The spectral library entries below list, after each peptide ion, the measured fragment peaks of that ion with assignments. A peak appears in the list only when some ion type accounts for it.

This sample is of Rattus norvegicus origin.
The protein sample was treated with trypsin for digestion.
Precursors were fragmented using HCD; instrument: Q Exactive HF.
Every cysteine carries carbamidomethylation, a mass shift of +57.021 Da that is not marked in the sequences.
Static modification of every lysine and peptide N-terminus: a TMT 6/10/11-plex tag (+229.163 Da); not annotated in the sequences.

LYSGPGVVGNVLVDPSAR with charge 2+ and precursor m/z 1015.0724
136.076 = 1 <Imm-Y>,
175.119 = 6 <y1>,
230.171 = 11 <tag ion>,
315.260 = 5 <a1>,
343.255 = 13 <b1>,
412.230 = 2 <y4-H2O>,
413.215 = 4 <y4-NH3>,
430.241 = 100 <y4>,
478.328 = 1 <a2>,
506.319 = 9 <b2>,
545.269 = 3 <y5>,
565.357 = 1 <a3>,
593.351 = 7 <b3>,
650.374 = 6 <b4>,
757.420 = 2 <y7>,
804.445 = 2 <b6>,
875.523 = 2 <a7>,
903.519 = 6 <b7>,
1002.584 = 5 <b8>,
1006.062 = 3 <precursor-H2O++>,
1027.554 = 3 <y10>,
1059.613 = 1 <b9>,
1126.624 = 3 <y11>,
1173.650 = 2 <b10>,
1272.715 = 3 <b11>,
1379.766 = 3 <y14>,
1385.798 = 2 <b12>,
1436.781 = 3 <y15>,
1484.864 = 2 <b13>,
1523.822 = 3 <y16>,
1599.898 = 20 <b14>,
1686.878 = 3 <y17>
Probability correct: 99%

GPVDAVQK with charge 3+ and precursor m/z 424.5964
101.072 = 5 <Imm-Q>,
230.171 = 48 <tag ion>,
244.158 = 7 <y2-NH3++>,
287.192 = 4 <b1>,
376.276 = 100 <y1>,
483.317 = 6 <b3>,
487.309 = 14 <y2-NH3>,
504.335 = 41 <y2>,
598.340 = 54 <b4>,
603.407 = 4 <y3>,
669.378 = 31 <b5>
Probability correct: 99%

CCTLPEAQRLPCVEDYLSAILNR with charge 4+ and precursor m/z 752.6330
102.055 = 6 <Imm-E>,
136.076 = 81 <Imm-Y>,
175.119 = 13 <y1>,
227.103 = 11 <internal PE>,
230.171 = 19 <tag ion>,
245.077 = 5 <internal ED>,
289.161 = 11 <y2>,
390.202 = 8 <b1>,
402.247 = 28 <y3>,
515.331 = 32 <y4>,
550.231 = 6 <b2>,
586.369 = 38 <y5>,
601.228 = 10 <internal PCVED>,
633.269 = 12 <b3-H2O>,
651.280 = 32 <b3>,
673.406 = 100 <y6>,
729.876 = 21 <b10++>,
764.365 = 37 <b4>,
786.487 = 30 <y7>,
858.411 = 15 <b12++>,
907.954 = 11 <b13++>,
949.553 = 10 <y8>,
972.477 = 8 <b14++>,
1009.524 = 6 <y17++>,
1029.986 = 72 <b15++>,
1064.569 = 10 <y9>,
1111.527 = 24 <b16++>,
1114.056 = 7 <y19-NH3++>,
1122.588 = 26 <y19++>,
1193.614 = 5 <y10>
Probability correct: 99%

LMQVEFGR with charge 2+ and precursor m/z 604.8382
102.055 = 13 <Imm-E>,
112.088 = 17 <Imm-R-NH3>,
120.081 = 36 <Imm-F>,
158.093 = 29 <y1-NH3>,
175.119 = 83 <y1>,
215.114 = 18 <y2-NH3>,
230.171 = 100 <tag ion>,
315.259 = 24 <a1>,
343.255 = 44 <b1>,
362.183 = 20 <y3-NH3>,
379.210 = 62 <y3>,
474.295 = 22 <b2>,
508.259 = 10 <y4>,
602.358 = 39 <b3>,
701.428 = 33 <b4>,
735.377 = 18 <y6>,
802.474 = 12 <a5>,
830.468 = 67 <b5>,
866.421 = 39 <y7>,
977.531 = 8 <b6>,
1034.551 = 12 <b7>
Probability correct: 99%

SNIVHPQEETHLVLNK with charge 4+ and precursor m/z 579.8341
110.072 = 100 <Imm-H>,
185.165 = 6 <internal IV-CO>,
213.160 = 3 <internal IV>,
226.118 = 4 <internal PQ>,
230.170 = 28 <tag ion>,
376.276 = 34 <y1>,
390.731 = 7 <b5++>,
431.245 = 5 <b2>,
490.319 = 39 <y2>,
501.259 = 23 <b11+++>,
516.335 = 6 <a3>,
518.331 = 7 <y7-H2O++>,
538.955 = 6 <b12+++>,
544.332 = 16 <b3>,
567.809 = 6 <b8++>,
603.404 = 66 <y3>,
632.330 = 16 <b9++>,
643.398 = 30 <b4>,
673.849 = 29 <b10-H2O++>,
682.856 = 35 <b10++>,
702.473 = 38 <y4>,
722.309 = 6 <internal PQEETH>,
742.380 = 6 <b11-H2O++>,
751.384 = 19 <b11++>,
768.930 = 8 <y11++>,
780.460 = 20 <b5>,
815.550 = 9 <y5>
Probability correct: 99%